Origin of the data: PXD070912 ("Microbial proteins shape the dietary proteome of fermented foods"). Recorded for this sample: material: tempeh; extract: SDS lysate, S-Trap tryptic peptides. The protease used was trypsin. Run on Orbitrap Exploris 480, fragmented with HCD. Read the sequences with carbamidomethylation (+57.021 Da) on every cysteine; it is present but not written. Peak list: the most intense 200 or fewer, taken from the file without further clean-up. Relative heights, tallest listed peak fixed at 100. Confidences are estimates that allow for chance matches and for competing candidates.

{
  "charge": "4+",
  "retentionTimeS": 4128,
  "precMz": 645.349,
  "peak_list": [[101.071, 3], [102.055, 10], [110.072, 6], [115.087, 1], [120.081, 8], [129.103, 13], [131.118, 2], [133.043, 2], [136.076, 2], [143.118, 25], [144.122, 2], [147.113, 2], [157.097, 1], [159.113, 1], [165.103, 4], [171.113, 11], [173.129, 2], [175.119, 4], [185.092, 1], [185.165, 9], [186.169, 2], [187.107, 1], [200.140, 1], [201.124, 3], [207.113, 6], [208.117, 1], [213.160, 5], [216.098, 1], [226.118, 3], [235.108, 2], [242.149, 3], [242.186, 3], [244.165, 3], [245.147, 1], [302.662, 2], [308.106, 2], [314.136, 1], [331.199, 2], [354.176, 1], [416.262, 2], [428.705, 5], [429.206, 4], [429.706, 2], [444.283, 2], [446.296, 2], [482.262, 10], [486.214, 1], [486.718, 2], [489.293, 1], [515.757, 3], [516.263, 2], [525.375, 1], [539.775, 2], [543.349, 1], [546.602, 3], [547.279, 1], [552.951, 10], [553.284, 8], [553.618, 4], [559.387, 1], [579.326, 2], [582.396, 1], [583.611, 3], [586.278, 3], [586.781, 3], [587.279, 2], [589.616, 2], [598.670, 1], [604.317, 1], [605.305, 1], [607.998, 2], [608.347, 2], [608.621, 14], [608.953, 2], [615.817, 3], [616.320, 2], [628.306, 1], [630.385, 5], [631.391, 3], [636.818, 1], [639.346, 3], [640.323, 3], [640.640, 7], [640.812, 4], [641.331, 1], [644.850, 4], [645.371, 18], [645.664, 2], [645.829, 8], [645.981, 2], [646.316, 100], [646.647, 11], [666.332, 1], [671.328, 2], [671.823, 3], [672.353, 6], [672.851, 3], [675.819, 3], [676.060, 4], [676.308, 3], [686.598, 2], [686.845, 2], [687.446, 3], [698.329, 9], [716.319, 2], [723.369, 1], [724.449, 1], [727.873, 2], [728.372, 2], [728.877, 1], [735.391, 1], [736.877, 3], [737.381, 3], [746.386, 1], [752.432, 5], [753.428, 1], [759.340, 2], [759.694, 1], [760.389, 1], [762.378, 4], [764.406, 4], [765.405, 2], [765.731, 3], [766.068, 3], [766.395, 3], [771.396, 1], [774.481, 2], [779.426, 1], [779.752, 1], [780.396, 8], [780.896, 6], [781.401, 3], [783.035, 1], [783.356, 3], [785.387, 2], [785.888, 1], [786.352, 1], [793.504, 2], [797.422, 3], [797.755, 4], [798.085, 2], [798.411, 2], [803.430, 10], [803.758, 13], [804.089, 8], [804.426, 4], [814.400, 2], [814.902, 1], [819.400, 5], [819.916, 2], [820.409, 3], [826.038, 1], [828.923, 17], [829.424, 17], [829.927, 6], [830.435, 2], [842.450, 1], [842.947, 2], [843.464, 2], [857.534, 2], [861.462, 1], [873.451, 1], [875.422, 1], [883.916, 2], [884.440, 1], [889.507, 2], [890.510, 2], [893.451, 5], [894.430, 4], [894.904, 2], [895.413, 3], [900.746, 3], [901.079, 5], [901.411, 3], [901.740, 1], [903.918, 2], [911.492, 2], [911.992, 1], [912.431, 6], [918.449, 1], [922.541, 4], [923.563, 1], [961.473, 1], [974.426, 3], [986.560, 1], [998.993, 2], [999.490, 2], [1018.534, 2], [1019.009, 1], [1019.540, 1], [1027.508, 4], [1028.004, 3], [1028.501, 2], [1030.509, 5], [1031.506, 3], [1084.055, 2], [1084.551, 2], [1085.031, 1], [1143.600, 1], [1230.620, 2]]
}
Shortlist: {"AVLKIGPNEPSELSIHENAYGLAR": "99%"}
Mods: none
Chemical formula: C114H184N32O36
Calculated mass: 2577.3551 Da
Explained intensity: 35%
Backbone bonds with an ion: 16 of 23
Peak identities:
| m/z | ion |
|---|---|
| 102.055 | imm. E |
| 110.072 | imm. H |
| 136.076 | imm. Y |
| 143.118 | a2 |
| 144.122 | a2 iso1 |
| 171.113 | b2 |
| 175.119 | y1 |
| 242.149 | internal GLA |
| 314.136 | internal EPS |
| 416.262 | y4 |
| 515.757 | y9^2+ |
| 516.263 | y9^2+ iso1 |
| 525.375 | b5 |
| 552.951 | y15^3+ |
| 553.284 | y15^3+ iso1 |
| 553.618 | y15^3+ iso2 |
| 579.326 | y5 |
| 582.396 | b6 |
| 615.817 | y11^2+ |
| 616.320 | y11^2+ iso1 |
| 666.332 | y18^3+ |
| 672.353 | y12^2+ |
| 672.851 | y12^2+ iso1 |
| 727.873 | y13-H2O^2+ |
| 728.372 | y13-NH3^2+ |
| 728.877 | y13-NH3^2+ iso1 |
| 736.877 | y13^2+ |
| 737.381 | y13^2+ iso1 |
| 764.406 | y7 |
| 765.405 | y7 iso1 |
| 771.396 | y14-H2O^2+ |
| 780.396 | y14^2+ |
| 780.896 | y14^2+ iso1 |
| 781.401 | y14^2+ iso2 |
| 803.430 | y22^3+ |
| 803.758 | y22^3+ iso1 |
| 804.089 | y22^3+ iso2 |
| 804.426 | y22^3+ iso3 |
| 819.916 | y15-H2O^2+ |
| 828.923 | y15^2+ |
| 829.424 | y15^2+ iso1 |
| 829.927 | y15^2+ iso2 |
| 830.435 | y15^2+ iso3 |
| 843.464 | b16^2+ |
| 884.440 | y16-H2O^2+ |
| 893.451 | y8 |
| 922.541 | b9 |
| 998.993 | y18^2+ |
| 999.490 | y18^2+ iso1 |
| 1027.508 | y19^2+ |
| 1028.004 | y19^2+ iso1 |
| 1028.501 | y19^2+ iso2 |
| 1030.509 | y9 |
| 1031.506 | y9 iso1 |
| 1084.055 | y20^2+ |
| 1084.551 | y20^2+ iso1 |
| 1143.600 | y10 |
| 1230.620 | y11 |